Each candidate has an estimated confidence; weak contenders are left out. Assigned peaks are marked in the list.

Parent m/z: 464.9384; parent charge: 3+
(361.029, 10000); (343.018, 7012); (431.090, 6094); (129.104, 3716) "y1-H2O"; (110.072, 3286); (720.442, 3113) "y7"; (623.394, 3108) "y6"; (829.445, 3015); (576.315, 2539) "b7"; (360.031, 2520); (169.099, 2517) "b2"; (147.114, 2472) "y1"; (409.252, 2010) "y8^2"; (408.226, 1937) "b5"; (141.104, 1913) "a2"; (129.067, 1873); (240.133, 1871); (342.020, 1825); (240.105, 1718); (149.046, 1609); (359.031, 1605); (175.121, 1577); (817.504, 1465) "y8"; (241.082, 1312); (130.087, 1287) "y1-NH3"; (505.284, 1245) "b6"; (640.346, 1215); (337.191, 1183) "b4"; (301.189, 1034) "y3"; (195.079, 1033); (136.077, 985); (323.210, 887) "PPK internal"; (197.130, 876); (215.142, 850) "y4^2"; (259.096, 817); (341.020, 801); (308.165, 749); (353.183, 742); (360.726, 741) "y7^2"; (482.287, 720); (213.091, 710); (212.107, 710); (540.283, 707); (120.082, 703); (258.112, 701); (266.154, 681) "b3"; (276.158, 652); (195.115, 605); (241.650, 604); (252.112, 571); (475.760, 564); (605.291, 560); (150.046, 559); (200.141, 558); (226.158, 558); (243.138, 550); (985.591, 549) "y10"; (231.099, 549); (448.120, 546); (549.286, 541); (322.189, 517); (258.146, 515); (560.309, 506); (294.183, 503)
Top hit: APPAAPAPPPPKPGK (near certain, 99%)
Chemical formula: C66H105N17O16 | Precursor error: +0.6 ppm | Explained intensity: 33% | Bonds covered: 11 of 14 | Neutral mass: 1391.793 Da

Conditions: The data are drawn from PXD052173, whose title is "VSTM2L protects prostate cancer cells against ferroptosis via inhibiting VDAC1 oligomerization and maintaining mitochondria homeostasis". This one is from Homo sapiens. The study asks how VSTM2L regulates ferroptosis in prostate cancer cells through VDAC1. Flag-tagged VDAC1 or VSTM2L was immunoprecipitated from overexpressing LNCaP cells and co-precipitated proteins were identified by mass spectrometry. The sample was digested using trypsin. Spectra from Q Exactive HF, fragmentation method HCD.